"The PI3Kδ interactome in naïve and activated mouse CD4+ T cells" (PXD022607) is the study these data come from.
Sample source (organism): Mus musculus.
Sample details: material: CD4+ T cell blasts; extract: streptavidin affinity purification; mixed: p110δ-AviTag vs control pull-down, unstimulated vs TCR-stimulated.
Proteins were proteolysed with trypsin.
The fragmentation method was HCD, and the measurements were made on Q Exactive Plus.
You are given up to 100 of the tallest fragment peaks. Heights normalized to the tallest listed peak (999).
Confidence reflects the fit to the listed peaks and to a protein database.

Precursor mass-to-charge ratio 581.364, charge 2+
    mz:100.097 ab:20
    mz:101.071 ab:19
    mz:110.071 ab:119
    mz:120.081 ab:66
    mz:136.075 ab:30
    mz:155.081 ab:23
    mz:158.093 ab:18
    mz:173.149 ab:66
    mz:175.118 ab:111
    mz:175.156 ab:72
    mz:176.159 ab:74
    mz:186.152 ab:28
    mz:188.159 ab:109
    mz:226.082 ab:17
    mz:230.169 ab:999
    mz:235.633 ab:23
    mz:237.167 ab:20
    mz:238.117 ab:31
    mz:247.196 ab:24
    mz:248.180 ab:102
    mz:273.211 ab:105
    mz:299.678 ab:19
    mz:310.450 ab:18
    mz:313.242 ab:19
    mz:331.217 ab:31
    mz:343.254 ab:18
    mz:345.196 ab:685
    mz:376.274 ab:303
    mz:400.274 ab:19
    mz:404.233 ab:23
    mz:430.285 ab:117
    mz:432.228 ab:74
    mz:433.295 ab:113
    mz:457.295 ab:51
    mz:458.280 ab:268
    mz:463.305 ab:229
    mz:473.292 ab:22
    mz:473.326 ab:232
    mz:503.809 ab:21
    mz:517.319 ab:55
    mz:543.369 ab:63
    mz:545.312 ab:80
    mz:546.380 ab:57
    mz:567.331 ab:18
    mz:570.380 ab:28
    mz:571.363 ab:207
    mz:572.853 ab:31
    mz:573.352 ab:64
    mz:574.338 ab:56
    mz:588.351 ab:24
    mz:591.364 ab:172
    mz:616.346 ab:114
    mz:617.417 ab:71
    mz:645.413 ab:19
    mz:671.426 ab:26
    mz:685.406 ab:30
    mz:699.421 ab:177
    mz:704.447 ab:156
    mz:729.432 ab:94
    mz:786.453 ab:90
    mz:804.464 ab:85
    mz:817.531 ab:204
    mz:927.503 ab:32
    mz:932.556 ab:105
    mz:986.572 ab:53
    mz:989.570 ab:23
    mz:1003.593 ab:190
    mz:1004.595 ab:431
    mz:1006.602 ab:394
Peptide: (+229.16)-DSLALGK(+229.16), 0.99
Elemental formula: C46[13C]8H94N10[15N]2O15 | Share of listed intensity explained: 40% | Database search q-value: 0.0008 | Neutral mass: 1160.713 Da | Residues whose order the peaks leave open: none
Explained peaks: 230.169 [tag ion], 345.196 [b1], 376.274 [y1], 817.531 [y6], 616.346 [b4], 433.295 [y2], 729.432 [b5], 786.453 [b6], 545.312 [b3], 432.228 [b2], 617.417 [y4], 546.380 [y3], 517.319 [a3], 572.853 [p-NH3^2], 588.351 [a4], 404.233 [a2]